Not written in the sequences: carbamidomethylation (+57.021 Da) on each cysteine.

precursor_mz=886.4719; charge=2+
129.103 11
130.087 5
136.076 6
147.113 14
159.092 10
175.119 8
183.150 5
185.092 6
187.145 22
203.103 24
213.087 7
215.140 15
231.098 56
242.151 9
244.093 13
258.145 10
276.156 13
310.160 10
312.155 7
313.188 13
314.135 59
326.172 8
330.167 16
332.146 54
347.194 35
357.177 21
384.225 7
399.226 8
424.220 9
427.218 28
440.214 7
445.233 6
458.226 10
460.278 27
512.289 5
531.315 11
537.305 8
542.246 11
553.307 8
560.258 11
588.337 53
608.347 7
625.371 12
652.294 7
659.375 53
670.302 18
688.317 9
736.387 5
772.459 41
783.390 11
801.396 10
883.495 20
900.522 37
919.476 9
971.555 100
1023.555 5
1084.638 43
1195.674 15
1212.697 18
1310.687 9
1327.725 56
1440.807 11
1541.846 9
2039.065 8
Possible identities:
1. TETIDQLAQLAGALAEK: near certain
Error: -4.0 ppm
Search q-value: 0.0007
Source protein: Protein transport protein SEC31 (SMACR_06728, A0A8S8ZL78)
Organism: Sordaria macrospora
Annotation: 147.11 -> y1, 276.16 -> y2, 347.19 -> y3, 460.28 -> y4, 531.32 -> y5, 588.34 -> y6, 659.38 -> y7, 772.46 -> y8, 900.52 -> y9, 971.56 -> y10, 1084.64 -> y11, 1212.70 -> y12, 1327.73 -> y13, 1440.81 -> y14, 1541.85 -> y15, 231.10 -> b2, 332.15 -> b3, 445.23 -> b4, 560.26 -> b5, 688.32 -> b6, 801.40 -> b7, 129.10 -> y1-18, 130.09 -> y1-17, 258.15 -> y2-18, 330.17 -> y3-17, 883.50 -> y9-17, 1195.67 -> y12-17, 213.09 -> b2-18, 314.14 -> b3-18, 427.22 -> b4-18, 542.25 -> b5-18, 670.30 -> b6-18, 783.39 -> b7-18, 203.10 -> a2, 187.15 -> int. TI-28, 215.14 -> int. TI, 242.15 -> int. QL, 244.09 -> int. DQ, 313.19 -> int. QLA, 357.18 -> int. IDQ, 384.23 -> int. AQLA, 458.23 -> int. TIDQ

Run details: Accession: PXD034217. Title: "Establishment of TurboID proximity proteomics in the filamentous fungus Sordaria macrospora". The sample comes from Sordaria macrospora. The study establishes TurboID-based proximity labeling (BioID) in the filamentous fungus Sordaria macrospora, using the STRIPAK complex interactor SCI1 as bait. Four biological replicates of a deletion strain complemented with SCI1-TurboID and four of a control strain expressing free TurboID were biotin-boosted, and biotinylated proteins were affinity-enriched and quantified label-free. Conditions of this sample: material: mycelium; medium: Sordaria Westergaard's medium with 50 nM biotin and 40 mg/L arginine; time: 4 days growth; treatment: biotin boost 10 µM, 30 min; extract: biotin affinity purification (Strep-Tactin). Enzymatic digestion was performed using trypsin. What were the spectra measured on? Q Exactive HF. Fragments with a clear isotope pattern were recalculated as singly charged ions.